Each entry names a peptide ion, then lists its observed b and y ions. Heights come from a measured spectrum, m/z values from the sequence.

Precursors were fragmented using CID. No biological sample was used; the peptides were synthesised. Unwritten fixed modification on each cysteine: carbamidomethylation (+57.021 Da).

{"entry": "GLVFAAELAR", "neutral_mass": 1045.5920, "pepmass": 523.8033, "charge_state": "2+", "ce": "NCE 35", "mzs": [171.113, 175.119, 246.156, 270.181, 359.240, 389.216, 417.250, 438.751, 488.287, 495.293, 559.320, 630.357, 688.366, 777.425, 801.451, 872.488, 876.494], "intensities": [6, 11, 32, 29, 19, 19, 26, 58, 73, 46, 85, 53, 16, 100, 42, 22, 18], "ann": ["b2", "y1", "y2", "b3", "y3", "y7++", "b4", "y8++", "b5", "y9++", "y5", "y6", "b7", "y7", "b8", "b9", "y8"]}

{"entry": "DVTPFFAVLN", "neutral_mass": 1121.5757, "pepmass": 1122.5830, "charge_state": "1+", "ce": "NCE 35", "mzs": [563.319, 707.340, 710.387, 778.377, 807.440, 877.445, 908.488, 990.529], "intensities": [4, 5, 1, 20, 32, 67, 12, 100], "ann": ["y5", "b6", "y6", "b7", "y7", "b8", "y8", "b9"]}

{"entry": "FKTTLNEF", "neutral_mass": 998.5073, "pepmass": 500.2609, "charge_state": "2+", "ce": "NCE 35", "mzs": [166.086, 276.171, 295.129, 296.179, 353.200, 377.218, 409.172, 417.721, 426.727, 478.266, 522.256, 591.350, 623.304, 705.393, 724.351, 834.436, 852.446], "intensities": [59, 42, 14, 4, 4, 12, 67, 63, 13, 95, 13, 55, 8, 31, 49, 100, 8], "ann": ["y1", "b2", "y2", "b5++", "b6++", "b3", "y3", "b7++", "y7++", "b4", "y4", "b5", "y5", "b6", "y6", "b7", "y7"]}

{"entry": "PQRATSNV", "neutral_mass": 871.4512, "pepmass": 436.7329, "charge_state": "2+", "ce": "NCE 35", "mzs": [226.119, 227.132, 232.129, 277.656, 319.161, 321.172, 378.193, 382.220, 388.206, 420.209, 453.257, 554.305, 641.337, 647.347, 755.379, 775.406], "intensities": [4, 2, 5, 2, 3, 2, 100, 3, 2, 11, 3, 10, 7, 8, 6, 4], "ann": ["b2", "b4++", "y2", "b5++", "y3", "b6++", "b7++", "b3", "y7++", "y4", "b4", "b5", "b6", "y6", "b7", "y7"]}

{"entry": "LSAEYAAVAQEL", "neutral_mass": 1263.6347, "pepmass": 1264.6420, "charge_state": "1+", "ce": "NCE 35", "mzs": [559.309, 564.266, 630.346, 635.304, 701.383, 706.341, 805.409, 864.446, 876.446, 1004.505, 1064.526, 1133.547], "intensities": [2, 1, 4, 4, 5, 11, 41, 4, 33, 29, 2, 100], "ann": ["y5", "b5", "y6", "b6", "y7", "b7", "b8", "y8", "b9", "b10", "y10", "b11"]}

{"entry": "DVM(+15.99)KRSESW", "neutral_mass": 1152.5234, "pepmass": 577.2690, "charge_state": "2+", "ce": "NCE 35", "mzs": [205.097, 215.103, 292.129, 362.138, 431.708, 470.221, 475.224, 519.755, 646.334, 664.305, 792.400, 862.409, 939.435], "intensities": [6, 6, 24, 6, 12, 53, 12, 100, 6, 18, 24, 18, 6], "ann": ["y1", "b2", "y2", "b3", "b7++", "y7++", "b8++", "y8++", "b5", "y5", "y6", "b7", "y7"]}

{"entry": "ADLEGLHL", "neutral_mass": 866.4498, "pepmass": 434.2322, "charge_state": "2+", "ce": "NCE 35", "mzs": [132.102, 187.071, 269.161, 284.658, 300.155, 341.200, 368.685, 382.245, 398.714, 429.198, 439.266, 486.219, 568.309, 599.304, 681.393, 736.362, 796.420], "intensities": [3, 36, 44, 1, 31, 65, 14, 11, 5, 2, 66, 4, 82, 16, 100, 12, 7], "ann": ["y1", "b2", "y2", "y5++", "b3", "y6++", "b7++", "y3", "y7++", "b4", "y4", "b5", "y5", "b6", "y6", "b7", "y7"]}

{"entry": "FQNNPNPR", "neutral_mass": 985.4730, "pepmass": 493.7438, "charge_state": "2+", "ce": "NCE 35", "mzs": [175.119, 242.137, 272.172, 276.134, 299.159, 356.180, 386.215, 390.177, 420.210, 483.267, 504.220, 597.310, 601.273, 711.353, 715.316, 812.369, 839.412], "intensities": [17, 6, 50, 44, 2, 5, 12, 8, 28, 48, 13, 24, 14, 100, 20, 20, 2], "ann": ["y1", "y4++", "y2", "b2", "y5++", "y6++", "y3", "b3", "y7++", "y4", "b4", "y5", "b5", "y6", "b6", "b7", "y7"]}

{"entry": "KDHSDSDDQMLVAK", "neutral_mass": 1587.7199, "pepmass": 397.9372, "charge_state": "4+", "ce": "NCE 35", "mzs": [147.113, 156.745, 159.113, 215.655, 218.150, 244.129, 281.175, 300.783, 317.218, 335.643, 343.469, 345.204, 381.188, 387.149, 424.844, 430.302, 449.207, 450.670, 457.866, 460.231, 468.220, 481.545, 487.549, 503.747, 514.699, 561.343, 580.220, 636.762, 686.296], "intensities": [4, 1, 3, 13, 10, 2, 8, 1, 59, 2, 23, 3, 9, 15, 43, 71, 2, 15, 7, 4, 2, 8, 3, 4, 100, 27, 85, 11, 2], "ann": ["y1", "b4+++", "y3++", "y4++", "y2", "b2", "y5++", "b8+++", "y3", "b6++", "b9+++", "y6++", "b3", "b10+++", "b11+++", "y4", "y12+++", "b8++", "b12+++", "y8++", "b4", "b13+++", "y13+++", "y9++", "b9++", "y5", "b10++", "b11++", "b12++"]}

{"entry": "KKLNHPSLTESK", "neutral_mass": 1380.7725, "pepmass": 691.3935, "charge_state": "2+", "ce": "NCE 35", "mzs": [234.145, 257.197, 363.187, 370.281, 449.735, 464.235, 484.324, 506.757, 510.303, 563.299, 574.825, 577.319, 618.341, 621.383, 627.346, 664.351, 718.436, 761.404, 898.463, 918.552, 1012.506, 1019.600, 1125.590, 1148.642, 1235.674, 1253.685], "intensities": [17, 4, 2, 4, 3, 14, 11, 1, 4, 13, 13, 10, 35, 76, 96, 11, 3, 100, 24, 13, 26, 12, 35, 38, 6, 6], "ann": ["y2", "b2", "y3", "b3", "y8++", "y4", "b4", "y9++", "b9++", "y10++", "b10++", "y5", "b11++", "b5", "y11++", "y6", "b6", "y7", "y8", "b8", "y9", "b9", "y10", "b10", "b11", "y11"]}

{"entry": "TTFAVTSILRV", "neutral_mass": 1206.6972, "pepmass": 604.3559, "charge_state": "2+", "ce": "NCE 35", "mzs": [274.187, 350.171, 387.271, 421.208, 500.355, 503.308, 520.277, 545.816, 553.832, 587.388, 621.324, 688.435, 708.356, 787.504, 821.440, 858.541, 934.524, 1005.609], "intensities": [4, 1, 7, 4, 5, 6, 7, 100, 6, 10, 2, 17, 2, 7, 3, 4, 3, 5], "ann": ["y2", "b3", "y3", "b4", "y4", "y9++", "b5", "b10++", "y10++", "y5", "b6", "y6", "b7", "y7", "b8", "y8", "b9", "y9"]}